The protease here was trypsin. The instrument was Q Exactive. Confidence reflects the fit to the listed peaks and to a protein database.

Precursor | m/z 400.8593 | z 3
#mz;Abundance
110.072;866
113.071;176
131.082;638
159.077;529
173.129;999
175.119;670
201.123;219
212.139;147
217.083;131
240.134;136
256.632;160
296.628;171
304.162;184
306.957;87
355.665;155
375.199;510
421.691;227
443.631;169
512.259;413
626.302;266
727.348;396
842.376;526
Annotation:
175.119,y1
304.162,y2
375.199,y3
512.259,y4
256.632,y4 2+
626.302,y5
727.348,y6
842.376,y7
421.691,y7 2+
159.077,b2
355.665,y6-NH3 2+
131.082,a2
173.129,internal SL-CO
201.123,internal SL
217.083,internal DT
110.072,Imm-H
Call: TGSLDTNHAER
How sure: 0.99
Alternative assignments: -
Mods: none
Error: +2.5 ppm
Matched intensity: 89%
Cleavages seen: 8 of 10
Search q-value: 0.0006
Measured neutral mass: 1199.556 Da